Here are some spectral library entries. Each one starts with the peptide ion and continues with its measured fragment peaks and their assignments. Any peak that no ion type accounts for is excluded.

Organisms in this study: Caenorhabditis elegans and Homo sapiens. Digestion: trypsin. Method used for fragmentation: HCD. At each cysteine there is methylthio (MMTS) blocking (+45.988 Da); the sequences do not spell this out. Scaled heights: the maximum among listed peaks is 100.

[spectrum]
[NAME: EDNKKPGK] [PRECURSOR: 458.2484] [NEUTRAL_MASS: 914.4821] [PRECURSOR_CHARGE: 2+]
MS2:
129.102(96.9)[y1-H2O] 130.086(13.0)[y1-NH3] 147.113(15.3)[y1] 186.123(4.7)[y2-H2O] 204.134(20.9)[y2]
217.082(3.7)[a2] 227.066(12.9)[b2-H2O] 243.145(13.2)[int NK] 245.077(4.1)[b2] 283.176(17.2)[y3-H2O]
301.187(100.0)[y3] 327.700(6.6)[y6-NH3++] 336.214(48.3)[y6++] 341.108(6.2)[b3-H2O] 371.240(4.0)[int NKK]
385.192(7.5)[b7++] 393.727(15.6)[y7++] 411.271(5.4)[y4-H2O] 429.281(33.6)[y4] 449.243(96.7)[p-H2O++]
557.378(17.6)[y5] 597.299(23.5)[b5-H2O] 615.310(5.1)[b5] 671.418(7.5)[y6] 769.383(12.6)[b7]
786.446(4.7)[y7]
Confidence: secure